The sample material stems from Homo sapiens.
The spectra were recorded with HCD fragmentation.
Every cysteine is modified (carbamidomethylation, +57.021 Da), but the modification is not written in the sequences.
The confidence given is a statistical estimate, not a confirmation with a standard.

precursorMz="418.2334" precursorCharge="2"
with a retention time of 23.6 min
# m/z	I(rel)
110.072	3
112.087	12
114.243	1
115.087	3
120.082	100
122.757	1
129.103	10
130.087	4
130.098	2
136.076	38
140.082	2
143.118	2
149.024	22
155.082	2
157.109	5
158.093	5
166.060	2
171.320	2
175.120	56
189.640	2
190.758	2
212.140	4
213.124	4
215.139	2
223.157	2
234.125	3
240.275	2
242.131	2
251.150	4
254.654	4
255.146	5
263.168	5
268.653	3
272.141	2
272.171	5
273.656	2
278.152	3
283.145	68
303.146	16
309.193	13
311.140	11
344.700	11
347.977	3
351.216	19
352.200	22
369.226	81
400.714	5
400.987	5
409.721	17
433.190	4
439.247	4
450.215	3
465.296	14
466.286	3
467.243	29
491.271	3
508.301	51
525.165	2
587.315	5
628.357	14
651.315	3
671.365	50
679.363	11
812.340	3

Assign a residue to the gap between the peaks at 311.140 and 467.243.
Difference 156.103, in line with arginine (R) (residue mass 156.101).

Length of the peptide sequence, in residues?
The peptide has 6 residues.

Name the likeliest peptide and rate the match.
FYRPPR, 99%

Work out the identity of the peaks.
120.08 (imm. F); 369.23 (y3); 283.15 (a2); 175.12 (y1); 508.30 (y4-NH3); 671.37 (y5-NH3); 136.08 (imm. Y); 467.24 (b3); 352.20 (y3-NH3); 351.22 (y3-H2O); 409.72 (prec-NH3^2); 112.09 (imm. R-NH3); 311.14 (b2); 344.70 (y5^2); 263.17 (y4^2); 158.09 (y1-NH3); 272.17 (y2); 255.15 (y2-NH3); 157.11 (y1-H2O); 439.25 (a3); 254.65 (y4-NH3^2); 450.22 (b3-NH3)

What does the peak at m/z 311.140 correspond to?
The peak at m/z 311.140 is the ion b2, which here means the first 2 residues (FY), charge 1+.

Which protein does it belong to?
Palmitoyltransferase ZDHHC8 (ZDHHC8, Q9ULC8), residues 111 to 116; number of other genes with the same peptide: 1.

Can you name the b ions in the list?
b2 and b3.